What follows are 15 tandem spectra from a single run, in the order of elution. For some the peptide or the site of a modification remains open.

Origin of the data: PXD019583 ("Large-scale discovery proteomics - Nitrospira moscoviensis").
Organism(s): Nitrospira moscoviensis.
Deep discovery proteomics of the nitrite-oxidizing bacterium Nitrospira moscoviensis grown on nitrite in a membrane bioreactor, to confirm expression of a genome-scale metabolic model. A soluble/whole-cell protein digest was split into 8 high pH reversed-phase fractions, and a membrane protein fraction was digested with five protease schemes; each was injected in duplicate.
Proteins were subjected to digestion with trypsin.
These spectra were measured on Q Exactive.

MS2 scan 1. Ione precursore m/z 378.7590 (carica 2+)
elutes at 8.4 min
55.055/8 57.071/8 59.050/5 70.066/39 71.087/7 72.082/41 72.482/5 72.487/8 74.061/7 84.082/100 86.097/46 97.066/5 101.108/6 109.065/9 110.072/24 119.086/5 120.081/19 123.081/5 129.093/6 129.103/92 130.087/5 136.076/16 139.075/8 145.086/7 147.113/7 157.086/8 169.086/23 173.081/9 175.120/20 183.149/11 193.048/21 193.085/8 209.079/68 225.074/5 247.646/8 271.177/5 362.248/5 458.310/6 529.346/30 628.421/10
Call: KVAGILR
Est. probability: 0.85
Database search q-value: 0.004 | Source protein: Large ribosomal subunit protein uL13 (rplM, A0A0K2GC42) | Taxon: Nitrospira moscoviensis | Cleavage: one end was not made by the enzyme
Interpreted peaks: y1 (175.120) | y4 (458.310) | y5 (529.346) | y6 (628.421) | y2-NH3 (271.177) | a1 (101.108) | V immonium (72.082) | K-NH3 immonium (84.082) | L/I immonium (86.097)

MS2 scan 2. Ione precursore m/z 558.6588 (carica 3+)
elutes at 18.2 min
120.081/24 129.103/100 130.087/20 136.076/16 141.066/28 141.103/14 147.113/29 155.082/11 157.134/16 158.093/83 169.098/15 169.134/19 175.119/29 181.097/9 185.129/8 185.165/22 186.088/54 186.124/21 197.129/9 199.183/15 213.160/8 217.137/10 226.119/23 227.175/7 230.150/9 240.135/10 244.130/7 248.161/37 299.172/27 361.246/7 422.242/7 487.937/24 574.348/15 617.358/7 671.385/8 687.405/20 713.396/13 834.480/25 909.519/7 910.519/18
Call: NAILDKK[Carbamidomethyl]FGAPTITK
Est. probability: 0.35
Other contenders: NAILDK[Carbamidomethyl]KFGAPTITK [0.35]
The site of the modification is ambiguous.
Interpreted peaks (best match): y1 (147.113) | y2 (248.161) | y3 (361.246) | y7 (687.405) | y8 (834.480) | y10(2+) (574.348) | b2 (186.088) | b3 (299.172) | y1-H2O (129.103) | y1-NH3 (130.087) | y2-H2O (230.150) | a2 (158.093) | AP-CO internal (141.103) | AI-CO internal (157.134) | AP internal (169.098) | AI internal (185.129) | IL-CO internal (199.183) | GAP internal (226.119) | IL internal (227.175) | DK internal (244.130) | F immonium (120.081)

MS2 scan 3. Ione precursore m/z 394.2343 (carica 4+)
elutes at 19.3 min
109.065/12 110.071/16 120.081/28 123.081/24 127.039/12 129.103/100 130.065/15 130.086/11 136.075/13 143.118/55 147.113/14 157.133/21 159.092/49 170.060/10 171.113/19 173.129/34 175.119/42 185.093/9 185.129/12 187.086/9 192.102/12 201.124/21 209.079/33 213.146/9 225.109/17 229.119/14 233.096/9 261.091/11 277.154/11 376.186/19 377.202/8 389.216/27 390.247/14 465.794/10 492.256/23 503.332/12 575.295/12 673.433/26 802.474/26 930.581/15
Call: IAVEMVKEGLISKR selected as M+1
Est. probability: 0.99
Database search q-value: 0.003 | Source protein: Pyruvate, phosphate dikinase (ppdK, A0A0K2GF53) | Taxon: Nitrospira moscoviensis
Interpreted peaks: y1 (175.119) | y3 (390.247) | y4 (503.332) | y6 (673.433) | y7 (802.474) | y8 (930.581) | y8(2+) (465.794) | b2 (185.129) | a2 (157.133)

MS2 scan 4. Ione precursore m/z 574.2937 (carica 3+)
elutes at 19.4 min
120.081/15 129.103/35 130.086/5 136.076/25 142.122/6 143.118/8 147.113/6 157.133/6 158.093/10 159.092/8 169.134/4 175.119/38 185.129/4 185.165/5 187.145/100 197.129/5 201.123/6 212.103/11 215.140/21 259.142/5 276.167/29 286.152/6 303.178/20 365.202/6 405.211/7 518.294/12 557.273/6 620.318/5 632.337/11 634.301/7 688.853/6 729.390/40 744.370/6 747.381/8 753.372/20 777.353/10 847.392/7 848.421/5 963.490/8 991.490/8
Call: TLENRTFEPNLETR selected as M+1
Est. probability: 0.99
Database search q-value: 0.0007 | Source protein: Lipoprotein (NITMOv2_4581, A0A0K2GJC6) | Taxon: Nitrospira moscoviensis
Interpreted peaks: y1 (175.119) | y2 (276.167) | y3 (405.211) | y4 (518.294) | y5 (632.337) | y6 (729.390) | y6(2+) (365.202) | y11(2+) (688.853) | y12(2+) (753.372) | b2 (215.140) | b8 (991.490) | y1-NH3 (158.093) | y2-NH3 (259.142) | y12-H2O(2+) (744.370) | b2-H2O (197.129) | a2 (187.145) | a8 (963.490) | PN internal (212.103) | F immonium (120.081)

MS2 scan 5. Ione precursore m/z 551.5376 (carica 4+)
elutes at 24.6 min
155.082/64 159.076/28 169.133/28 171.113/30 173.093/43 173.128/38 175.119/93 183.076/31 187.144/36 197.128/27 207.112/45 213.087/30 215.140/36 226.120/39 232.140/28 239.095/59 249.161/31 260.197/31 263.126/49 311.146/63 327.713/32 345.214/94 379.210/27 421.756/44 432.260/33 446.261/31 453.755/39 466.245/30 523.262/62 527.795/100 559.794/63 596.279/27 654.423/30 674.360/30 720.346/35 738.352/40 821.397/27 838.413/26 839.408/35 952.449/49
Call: M[Oxidation]KDVFDGKTVLITGGTGSFGR selected as M+1
Est. probability: 0.90
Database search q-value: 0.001 | Source protein: UDP-glucose 4-epimerase (capD, A0A0K2GG11) | Taxon: Nitrospira moscoviensis
Interpreted peaks: y1 (175.119) | y2 (232.140) | y3 (379.210) | y4 (466.245) | y5 (523.262) | y8 (738.352) | y9 (839.408) | y8-H2O (720.346) | y9-H2O (821.397)

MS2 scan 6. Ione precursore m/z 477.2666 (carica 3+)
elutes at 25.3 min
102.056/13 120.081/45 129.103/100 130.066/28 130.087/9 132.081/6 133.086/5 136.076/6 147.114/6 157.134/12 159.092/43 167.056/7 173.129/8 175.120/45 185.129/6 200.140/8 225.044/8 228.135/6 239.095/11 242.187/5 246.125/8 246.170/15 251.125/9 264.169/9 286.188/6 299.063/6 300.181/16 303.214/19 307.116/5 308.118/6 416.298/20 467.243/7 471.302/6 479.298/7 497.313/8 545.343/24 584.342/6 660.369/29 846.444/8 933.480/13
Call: [Formyl]-NIKLSWDEIKR
Est. probability: 0.70
Interpreted peaks: y1 (175.120) | y2 (303.214) | y3 (416.298) | y4 (545.343) | y5 (660.369) | y6 (846.444) | y7 (933.480) | y7(2+) (467.243) | b4 (497.313) | b5 (584.342) | y2-NH3 (286.188) | y3-NH3(2+) (200.140) | y4-H2O(2+) (264.169) | b4-H2O (479.298) | a2 (228.135) | IK internal (242.187) | E immonium (102.056) | W immonium (159.092)

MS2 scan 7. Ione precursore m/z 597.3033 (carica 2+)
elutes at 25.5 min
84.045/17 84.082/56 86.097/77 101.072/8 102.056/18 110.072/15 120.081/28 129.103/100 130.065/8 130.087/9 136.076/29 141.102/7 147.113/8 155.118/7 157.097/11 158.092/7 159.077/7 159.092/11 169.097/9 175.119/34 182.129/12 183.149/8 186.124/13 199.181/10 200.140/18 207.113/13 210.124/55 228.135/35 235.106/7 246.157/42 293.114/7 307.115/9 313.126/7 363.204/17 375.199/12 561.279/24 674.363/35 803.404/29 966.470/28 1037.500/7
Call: [Formyl]-KAYELWEAR
Est. probability: 0.85
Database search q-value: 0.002 | Source protein: DUF2934 domain-containing protein (NITMOv2_3827, A0A0K2GGZ9) | Taxon: Nitrospira moscoviensis
Interpreted peaks: y1 (175.119) | y2 (246.157) | y3 (375.199) | y4 (561.279) | y5 (674.363) | y6 (803.404) | y7 (966.470) | y8 (1037.500) | b1 (157.097) | b2 (228.135) | y1-NH3 (158.092) | b2-H2O (210.124) | a1 (129.103) | a2 (200.140) | a3 (363.204) | AY-CO internal (207.113) | AY internal (235.106) | YE internal (293.114) | E-H2O immonium (84.045) | K-NH3 immonium (84.082) | L/I immonium (86.097) | E immonium (102.056) | Y immonium (136.076) | W immonium (159.092)

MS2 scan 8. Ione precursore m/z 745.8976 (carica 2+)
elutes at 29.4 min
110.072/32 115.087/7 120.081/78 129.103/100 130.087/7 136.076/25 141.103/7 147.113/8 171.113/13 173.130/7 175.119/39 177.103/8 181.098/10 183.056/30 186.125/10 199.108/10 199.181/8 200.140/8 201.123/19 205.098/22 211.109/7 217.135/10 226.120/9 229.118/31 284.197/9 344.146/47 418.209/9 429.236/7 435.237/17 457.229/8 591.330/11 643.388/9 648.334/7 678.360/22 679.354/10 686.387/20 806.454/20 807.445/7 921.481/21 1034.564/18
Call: [Formyl]-SLDIIDKSGVPYR
Est. probability: 0.85
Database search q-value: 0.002 | Source protein: Thiamine-binding protein domain-containing protein (NITMOv2_1746, A0A0K2GB19) | Taxon: Nitrospira moscoviensis
Interpreted peaks: y1 (175.119) | y3 (435.237) | y5 (591.330) | y6 (678.360) | y7 (806.454) | y8 (921.481) | y9 (1034.564) | b2 (229.118) | b3 (344.146) | b4 (457.229) | y3-NH3 (418.209) | b2-H2O (211.109) | a2 (201.123) | a4 (429.236) | Y immonium (136.076)

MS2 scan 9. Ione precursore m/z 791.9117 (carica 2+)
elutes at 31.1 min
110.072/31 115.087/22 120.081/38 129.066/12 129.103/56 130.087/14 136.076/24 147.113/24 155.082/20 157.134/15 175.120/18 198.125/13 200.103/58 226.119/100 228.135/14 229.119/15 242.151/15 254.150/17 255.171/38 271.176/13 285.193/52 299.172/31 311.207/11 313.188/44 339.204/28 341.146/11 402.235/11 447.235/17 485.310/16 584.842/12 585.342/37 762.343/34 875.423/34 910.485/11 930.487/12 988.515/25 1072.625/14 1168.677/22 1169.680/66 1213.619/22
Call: [Formyl]-ILDPQIIGEEHYK
Est. probability: 0.80
Interpreted peaks: y1 (147.113) | y3 (447.235) | y6 (762.343) | y7 (875.423) | y8 (988.515) | y10 (1213.619) | b2 (255.171) | y1-H2O (129.103) | y1-NH3 (130.087) | PQI internal (339.204) | DPQ internal (341.146) | H immonium (110.072) | Y immonium (136.076)

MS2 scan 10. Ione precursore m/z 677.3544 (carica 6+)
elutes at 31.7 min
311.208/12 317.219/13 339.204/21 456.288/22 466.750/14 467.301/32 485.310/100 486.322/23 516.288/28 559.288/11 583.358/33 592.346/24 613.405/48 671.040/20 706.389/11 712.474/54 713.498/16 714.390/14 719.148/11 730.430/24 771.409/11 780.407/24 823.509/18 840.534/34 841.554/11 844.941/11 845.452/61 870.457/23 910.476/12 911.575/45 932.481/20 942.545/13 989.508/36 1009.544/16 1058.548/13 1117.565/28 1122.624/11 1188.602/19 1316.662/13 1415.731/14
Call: VHAGPAAAKEVPPSSTTDLIEFVAQETEQNHRVITSVK selected as M+2
Est. probability: 0.40
Other contenders: VHAGPAAAKEVPPSSTTDLIEFVAQ[Deamidated]ETEQNHRVITSVK selected as M+1 [0.10]; VHAGPAAAKEVPPSSTTDLIEFVAQETEQN[Deamidated]HRVITSVK selected as M+1 [0.10]
The extra dalton could be deamidation or an isotope peak.
Interpreted peaks (best match): y12(2+) (706.389) | y15(2+) (870.457) | b10 (932.481) | b10(2+) (466.750) | b11(2+) (516.288)

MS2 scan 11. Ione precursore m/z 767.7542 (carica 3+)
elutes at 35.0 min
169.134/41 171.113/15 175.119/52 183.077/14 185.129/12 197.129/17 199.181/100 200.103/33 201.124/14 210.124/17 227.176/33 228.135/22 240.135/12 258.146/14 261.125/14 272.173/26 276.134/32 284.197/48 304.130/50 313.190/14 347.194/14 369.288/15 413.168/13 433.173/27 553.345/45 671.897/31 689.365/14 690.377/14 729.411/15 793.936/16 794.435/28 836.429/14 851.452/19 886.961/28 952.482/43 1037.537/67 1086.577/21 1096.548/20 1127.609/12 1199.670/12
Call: LIGLMADEDVVIREAATSAAVR selected as M+1
Est. probability: 0.90
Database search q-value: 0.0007 | Source protein: HEAT repeat domain-containing protein (NITMOv2_4496, A0A0K2GIV2) | Taxon: Nitrospira moscoviensis
Interpreted peaks: y1 (175.119) | y13(2+) (671.897) | y14(2+) (729.411) | y15(2+) (793.936) | y16(2+) (851.452) | y17(2+) (886.961) | y18(2+) (952.482) | y20(2+) (1037.537) | b2 (227.176) | b3 (284.197) | y11-NH3 (1127.609) | a2 (199.181) | IG internal (171.113) | y15(2+)+i (794.435)

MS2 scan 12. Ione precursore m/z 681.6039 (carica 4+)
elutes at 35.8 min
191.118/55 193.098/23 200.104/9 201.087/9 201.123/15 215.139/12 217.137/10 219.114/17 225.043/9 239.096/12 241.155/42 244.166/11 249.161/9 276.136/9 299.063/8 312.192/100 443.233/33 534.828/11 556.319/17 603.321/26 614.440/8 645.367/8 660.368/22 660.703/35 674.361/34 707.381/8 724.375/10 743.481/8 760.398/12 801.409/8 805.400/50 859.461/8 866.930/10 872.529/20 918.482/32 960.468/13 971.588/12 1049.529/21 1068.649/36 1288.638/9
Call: AFGYSSDDLLKMYYPVEEIRVVK selected as M+1
Est. probability: 0.90
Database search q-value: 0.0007 | Source protein: DNA-directed RNA polymerase subunit beta (rpoB, A0A0K2GAJ6) | Taxon: Nitrospira moscoviensis
Interpreted peaks: y5 (614.440) | y6 (743.481) | y7 (872.529) | y8 (971.588) | y9 (1068.649) | y9(2+) (534.828) | b2 (219.114) | b3 (276.136) | b22(2+) (1288.638) | a2 (191.118)

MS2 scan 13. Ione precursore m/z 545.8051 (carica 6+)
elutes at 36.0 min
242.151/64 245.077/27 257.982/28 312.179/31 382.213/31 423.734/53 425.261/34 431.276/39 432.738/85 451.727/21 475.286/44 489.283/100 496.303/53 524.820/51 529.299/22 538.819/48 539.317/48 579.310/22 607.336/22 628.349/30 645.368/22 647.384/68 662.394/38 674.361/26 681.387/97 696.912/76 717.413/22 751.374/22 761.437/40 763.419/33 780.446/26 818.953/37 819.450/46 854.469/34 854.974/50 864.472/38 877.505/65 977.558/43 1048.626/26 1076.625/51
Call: IGAIRHDTLVIWGEADEVFRLPVGQALHR selected as M+1
Est. probability: 0.99
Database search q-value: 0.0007 | Source protein: Putative 2-hydroxy-6-ketonona-2,4-dienedioate hydrolase (NITMOv2_1094, A0A0K2G9B0) | Taxon: Nitrospira moscoviensis
Interpreted peaks: y2 (312.179) | y3 (425.261) | y4 (496.303) | y6 (681.387) | y7 (780.446) | y8 (877.505) | y11(2+) (647.384) | y12(2+) (696.912) | y13(2+) (761.437) | y14(2+) (818.953) | y15(2+) (854.469) | b3 (242.151) | b7 (763.419) | b7(2+) (382.213) | b8 (864.472) | b8(2+) (432.738) | b9 (977.558) | b9(2+) (489.283) | b10 (1076.625) | b10(2+) (538.819) | y5-NH3 (607.336) | b8-H2O(2+) (423.734) | a10 (1048.626) | DE internal (245.077) | b10(2+)+i (539.317) | y14(2+)+i (819.450) | y15(2+)+i (854.974)

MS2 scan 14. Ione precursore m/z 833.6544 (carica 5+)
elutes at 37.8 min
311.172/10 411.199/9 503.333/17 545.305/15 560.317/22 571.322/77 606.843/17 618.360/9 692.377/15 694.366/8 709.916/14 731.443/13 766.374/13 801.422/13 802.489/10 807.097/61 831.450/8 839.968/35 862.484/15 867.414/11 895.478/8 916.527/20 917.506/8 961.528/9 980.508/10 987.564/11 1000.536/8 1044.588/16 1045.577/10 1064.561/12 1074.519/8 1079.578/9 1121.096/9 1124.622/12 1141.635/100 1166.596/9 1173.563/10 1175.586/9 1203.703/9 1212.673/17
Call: VELGAQSYVMEGRWNGKPNVFLITFLAPGANALDTVKR selected as M+2
Est. probability: 0.40
Other contenders: VELGAQSYVMEGRWN[Deamidated]GKPNVFLITFLAPGANALDTVKR selected as M+1 [0.15]
The extra dalton could be deamidation or an isotope peak.
Interpreted peaks (best match): y4 (503.333) | y5 (618.360) | y6 (731.443) | y7 (802.489) | y8 (916.527) | y9 (987.564) | y10 (1044.588) | y11 (1141.635) | y11(2+) (571.322) | y12 (1212.673) | y12(2+) (606.843) | y11-NH3 (1124.622) | PNV internal (311.172) | PGANA internal (411.199)

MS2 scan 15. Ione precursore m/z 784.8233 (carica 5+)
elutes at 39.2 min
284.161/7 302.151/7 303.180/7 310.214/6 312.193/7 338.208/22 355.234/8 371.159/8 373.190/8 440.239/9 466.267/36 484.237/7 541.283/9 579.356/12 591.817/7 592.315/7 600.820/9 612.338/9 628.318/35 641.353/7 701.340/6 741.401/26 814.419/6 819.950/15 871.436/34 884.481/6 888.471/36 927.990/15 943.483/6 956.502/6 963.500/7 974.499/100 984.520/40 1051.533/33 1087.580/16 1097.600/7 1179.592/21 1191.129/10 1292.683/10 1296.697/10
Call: GLMAKPSGEIIETPITANFREGLTVLQYFISTHGAR selected as M+2
Est. probability: 0.85
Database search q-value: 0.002 | Source protein: DNA-directed RNA polymerase subunit beta' (rpoC, A0A0K2G9J9) | Taxon: Nitrospira moscoviensis
Interpreted peaks: y3 (303.180) | y4 (440.239) | y5 (541.283) | y6 (628.318) | y7 (741.401) | y8 (888.471) | y9 (1051.533) | y10 (1179.592) | y11 (1292.683) | y21(2+) (1191.129) | b3 (302.151) | b4 (373.190) | b9 (871.436) | b10 (984.520) | b11 (1097.600) | b16(2+) (819.950) | b27(3+) (956.502) | TPI internal (312.193) | PSGE internal (371.159) | PSGEI internal (484.237)